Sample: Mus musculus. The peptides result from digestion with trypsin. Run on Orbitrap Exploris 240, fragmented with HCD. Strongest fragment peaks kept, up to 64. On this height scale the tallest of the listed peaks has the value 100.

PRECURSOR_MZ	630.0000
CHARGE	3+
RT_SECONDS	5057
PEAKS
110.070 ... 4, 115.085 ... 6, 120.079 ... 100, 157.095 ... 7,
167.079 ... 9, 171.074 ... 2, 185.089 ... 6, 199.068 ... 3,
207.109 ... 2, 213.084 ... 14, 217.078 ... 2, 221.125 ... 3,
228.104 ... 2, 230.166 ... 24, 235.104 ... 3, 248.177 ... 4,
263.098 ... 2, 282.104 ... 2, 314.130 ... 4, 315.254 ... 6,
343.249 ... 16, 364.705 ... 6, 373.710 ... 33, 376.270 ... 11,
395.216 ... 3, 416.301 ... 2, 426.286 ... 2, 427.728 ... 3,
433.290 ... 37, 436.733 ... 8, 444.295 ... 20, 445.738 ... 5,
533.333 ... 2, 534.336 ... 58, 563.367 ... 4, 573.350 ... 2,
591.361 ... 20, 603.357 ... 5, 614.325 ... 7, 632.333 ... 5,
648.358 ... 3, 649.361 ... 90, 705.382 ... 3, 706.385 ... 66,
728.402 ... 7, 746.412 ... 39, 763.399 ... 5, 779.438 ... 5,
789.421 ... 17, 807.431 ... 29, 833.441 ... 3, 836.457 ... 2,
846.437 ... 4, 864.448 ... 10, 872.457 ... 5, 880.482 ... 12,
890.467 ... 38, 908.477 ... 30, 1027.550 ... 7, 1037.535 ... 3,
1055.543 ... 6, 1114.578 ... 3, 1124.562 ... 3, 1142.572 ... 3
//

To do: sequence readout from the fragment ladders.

With m/z 630.0000 and charge 3+, the precursor has a neutral mass of 1886.978 Da.

The y-ion series, read from the C-terminus, with a start of 19.018 (water plus a proton):
y1 376.270: +357.252 = K(+229.16)
y2 433.290: +57.020 = G
y3 534.336: +101.046 = T
y4 649.361: +115.025 = a gap consistent with D
y5 746.412: +97.051 = P
y6 833.441: +87.029 = S
Remainder from the last y ion to MH+: 1054.54 = residues not identified by this step

Reading the b ions from the N-terminus, with a proton (1.007) as the start:
b1 343.249: +342.242 = L/I with the terminal +229.16
b2 444.295: +101.046 = T
b3 591.361: +147.066 = F
b4 706.385: +115.024 = D
b5 807.431: +101.046 = T
b6 908.477: +101.046 = T
b7 1055.543: +147.066 = F
b8 1142.572: +87.029 = S

What the steps support is [TMT6plex]-LTFDTTFSP[115.025 Da]TGK[TMT6plex]; they leave the rest open. L = Leu or Ile.

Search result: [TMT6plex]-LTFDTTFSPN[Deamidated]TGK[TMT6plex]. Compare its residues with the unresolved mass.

- N[Deamidated]: calculated 115.027, observed 115.025
Peptide mass: 1887.003 Da (calculated).

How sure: confident, 99%
Annotated peaks:
120.079: Imm-F
157.095: int SP-CO
167.079: int SP-H2O
185.089: int SP
199.068: int DT-H2O
207.109: int FS-CO
213.084: int PN[Deamidated]
217.078: int DT
230.166: whole tag
235.104: int FS
263.098: int FD
314.130: int PN[Deamidated]T
315.254: a1
343.249: b1
364.705: y5-H2O++
373.710: y5++
376.270: y1
416.301: a2
426.286: b2-H2O
433.290: y2
444.295: b2
534.336: y3
563.367: a3
573.350: b3-H2O
591.361: b3
632.333: y4-NH3
649.361: y4
706.385: b4
728.402: y5-H2O
746.412: y5
779.438: a5
789.421: b5-H2O
807.431: b5
833.441: y6
880.482: a6
890.467: b6-H2O
908.477: b6
1027.550: a7
1037.535: b7-H2O
1055.543: b7
1114.578: a8
1124.562: b8-H2O
1142.572: b8